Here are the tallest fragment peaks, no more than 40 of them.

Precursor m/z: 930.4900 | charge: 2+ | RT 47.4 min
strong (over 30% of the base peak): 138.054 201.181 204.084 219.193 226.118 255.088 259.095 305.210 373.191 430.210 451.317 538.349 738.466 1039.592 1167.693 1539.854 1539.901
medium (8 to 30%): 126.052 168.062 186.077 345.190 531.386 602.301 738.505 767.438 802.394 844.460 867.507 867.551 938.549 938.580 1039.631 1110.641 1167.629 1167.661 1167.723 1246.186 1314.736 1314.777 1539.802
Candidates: {"(ac)-MFPQFGATAESLSK(itraq8)": "99%"}
Calculated monoisotopic mass: 1858.9442 Da; Error: +11.4 ppm; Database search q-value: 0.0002; Neutral mass: 1858.965 Da; Order not fixed by the main ion series: M1-F2, P3-Q4, S11-L12
Peak identities: y1 451.317, y2 538.349, y4 738.466, y5 867.507, y6 938.549, y7 1039.592, y8 1110.641, y9 1167.661, y10 1314.736, y12 1539.854, internal PQFG 430.210

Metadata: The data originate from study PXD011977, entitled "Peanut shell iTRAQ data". The origin of the sample is Arachis hypogaea. The sample: run type: fraction series; material: shell; extract: high-pH reversed-phase peptide fraction; itraq channels: mixed treatment conditions. Cleavage enzyme: trypsin. What were the spectra measured on? TripleTOF 5600.